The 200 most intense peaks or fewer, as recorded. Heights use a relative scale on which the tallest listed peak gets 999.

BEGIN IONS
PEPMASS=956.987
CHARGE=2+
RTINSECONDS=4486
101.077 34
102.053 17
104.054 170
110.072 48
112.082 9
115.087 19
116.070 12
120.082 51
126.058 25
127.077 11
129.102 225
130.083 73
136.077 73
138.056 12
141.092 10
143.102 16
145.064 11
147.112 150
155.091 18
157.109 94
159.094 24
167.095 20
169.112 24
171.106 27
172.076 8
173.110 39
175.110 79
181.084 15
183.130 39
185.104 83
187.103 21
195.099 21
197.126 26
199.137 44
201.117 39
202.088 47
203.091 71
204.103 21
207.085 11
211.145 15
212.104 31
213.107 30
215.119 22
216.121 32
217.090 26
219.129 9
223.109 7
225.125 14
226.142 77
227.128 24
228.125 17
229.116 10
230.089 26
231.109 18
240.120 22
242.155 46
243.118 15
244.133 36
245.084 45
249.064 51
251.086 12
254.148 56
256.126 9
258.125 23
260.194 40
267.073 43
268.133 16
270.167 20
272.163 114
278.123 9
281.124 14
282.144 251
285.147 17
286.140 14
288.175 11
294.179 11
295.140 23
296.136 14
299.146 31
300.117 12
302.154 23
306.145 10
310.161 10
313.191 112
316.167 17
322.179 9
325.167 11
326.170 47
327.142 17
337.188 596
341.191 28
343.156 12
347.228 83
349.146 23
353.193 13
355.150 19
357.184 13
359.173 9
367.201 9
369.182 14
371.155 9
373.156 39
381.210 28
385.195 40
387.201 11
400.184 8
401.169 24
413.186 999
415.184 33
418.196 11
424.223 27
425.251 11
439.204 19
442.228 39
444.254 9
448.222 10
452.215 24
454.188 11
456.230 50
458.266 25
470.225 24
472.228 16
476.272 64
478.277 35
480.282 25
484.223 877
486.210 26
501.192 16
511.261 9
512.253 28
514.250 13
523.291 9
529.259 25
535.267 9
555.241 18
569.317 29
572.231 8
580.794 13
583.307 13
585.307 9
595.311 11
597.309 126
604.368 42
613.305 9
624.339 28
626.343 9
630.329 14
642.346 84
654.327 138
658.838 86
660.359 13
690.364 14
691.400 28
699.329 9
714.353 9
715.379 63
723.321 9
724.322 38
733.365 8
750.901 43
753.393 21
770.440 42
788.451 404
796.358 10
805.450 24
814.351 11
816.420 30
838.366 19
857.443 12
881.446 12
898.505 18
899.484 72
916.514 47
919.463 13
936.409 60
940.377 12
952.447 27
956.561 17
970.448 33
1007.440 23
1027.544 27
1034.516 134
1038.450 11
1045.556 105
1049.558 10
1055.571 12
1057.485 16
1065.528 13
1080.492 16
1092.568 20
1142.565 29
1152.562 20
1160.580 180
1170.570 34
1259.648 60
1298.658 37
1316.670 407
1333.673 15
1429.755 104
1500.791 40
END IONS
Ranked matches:
* (pyro)-QAVMAIGVDEQPSKESLK [firm]
Calculated mass: 1911.9612 Da; Intensity explained: 55%; Bonds covered: 15 of 17; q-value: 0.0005
Labelled peaks:
- 104.054: imm. M
- 129.102: y(1)-H2O
- 147.112: y(1)
- 254.148: a(3)
- 260.194: y(2)
- 282.144: b(3)
- 302.154: internal AVM
- 316.167: internal MAI
- 347.228: y(3)
- 401.169: internal GVDE
- 413.186: b(4)
- 442.228: internal PSKE
- 456.230: a(5)
- 458.266: y(4)-H2O
- 476.272: y(4)
- 484.223: b(5)
- 529.259: internal PSKES
- 580.794: y(10)++
- 597.309: b(6)
- 604.368: y(5)
- 630.329: y(11)++
- 642.346: internal PSKESL
- 654.327: b(7)
- 658.838: y(12)++
- 691.400: y(6)
- 715.379: y(13)++
- 750.901: y(14)++
- 753.393: b(8)
- 770.440: y(7)-H2O
- 788.451: y(7)
- 816.420: y(15)++
- 857.443: y(16)-NH3++
- 898.505: y(8)-H2O
- 899.484: y(8)-NH3
- 916.514: y(8)
- 1027.544: y(9)-H2O
- 1045.556: y(9)
- 1142.565: y(10)-H2O
- 1160.580: y(10)
- 1259.648: y(11)
- 1298.658: y(12)-H2O
- 1316.670: y(12)
- 1429.755: y(13)
- 1500.791: y(14)

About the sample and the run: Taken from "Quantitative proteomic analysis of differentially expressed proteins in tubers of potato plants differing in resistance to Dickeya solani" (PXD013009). Species of origin: Solanum tuberosum. The study compares tuber proteomes of potato cultivars and diploid Solanum hybrid clones that are highly resistant or susceptible to the soft-rot bacterium Dickeya solani. Tubers were wounded and inoculated with bacteria, mock-inoculated with water, or left intact, and sampled 8 hours later for label-free proteomics. The sample: material: tuber tissue. enzyme=trypsin. Tandem mass spectra were obtained on Q Exactive.